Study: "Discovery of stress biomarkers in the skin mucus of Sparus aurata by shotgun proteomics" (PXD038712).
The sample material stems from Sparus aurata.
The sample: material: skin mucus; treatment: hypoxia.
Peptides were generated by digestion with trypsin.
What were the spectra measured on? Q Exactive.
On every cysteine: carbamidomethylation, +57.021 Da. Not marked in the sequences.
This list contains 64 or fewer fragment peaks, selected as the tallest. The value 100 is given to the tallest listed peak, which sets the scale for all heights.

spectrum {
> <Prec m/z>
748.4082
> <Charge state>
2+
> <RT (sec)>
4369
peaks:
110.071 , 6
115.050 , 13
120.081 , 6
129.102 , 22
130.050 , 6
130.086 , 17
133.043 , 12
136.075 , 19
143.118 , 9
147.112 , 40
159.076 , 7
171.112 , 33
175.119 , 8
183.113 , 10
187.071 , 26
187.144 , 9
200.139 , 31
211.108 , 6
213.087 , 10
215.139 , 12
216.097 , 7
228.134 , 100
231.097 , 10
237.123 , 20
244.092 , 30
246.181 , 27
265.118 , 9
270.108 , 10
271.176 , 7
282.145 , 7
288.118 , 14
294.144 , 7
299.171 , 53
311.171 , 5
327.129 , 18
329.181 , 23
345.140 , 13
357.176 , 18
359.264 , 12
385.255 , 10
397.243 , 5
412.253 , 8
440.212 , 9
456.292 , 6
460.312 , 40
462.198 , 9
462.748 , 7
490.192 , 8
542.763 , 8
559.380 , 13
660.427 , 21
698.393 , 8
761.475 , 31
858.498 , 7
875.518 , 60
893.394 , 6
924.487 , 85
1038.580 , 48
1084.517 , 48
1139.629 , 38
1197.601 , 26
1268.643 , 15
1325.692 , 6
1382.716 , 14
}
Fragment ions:
147.11 → y1
246.18 → y2
359.26 → y3
460.31 → y4
559.38 → y5
660.43 → y6
761.48 → y7
875.52 → y8
1038.58 → y9
1139.63 → y10
1325.69 → y12
1382.72 → y13
171.11 → b2
228.13 → b3
357.18 → b4
129.10 → y1-H2O
130.09 → y1-NH3
858.50 → y8-NH3
440.21 → b5-H2O
143.12 → a2
200.14 → a3
329.18 → a4
115.05 → internal-GG
159.08 → internal-GE-CO
187.07 → internal-GE
187.14 → internal-TL-CO
213.09 → internal-ET-H2O
215.14 → internal-TL
216.10 → internal-NT
231.10 → internal-ET
237.12 → internal-TY-CO
244.09 → internal-GGE
265.12 → internal-TY
270.11 → internal-GET-H2O
288.12 → internal-GET
345.14 → internal-GGET
136.08 → immonium Y
Best hit: LGGETYNTTVTLVK
ID confidence: fairly high
Also possible: n/a
Modifications: none | Precursor error: +5.9 ppm | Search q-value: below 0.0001 | From protein: Glycogen debranching enzyme (AGL, A0A671UFB2) | Residues: 1479-1492 | Organism: Sparus aurata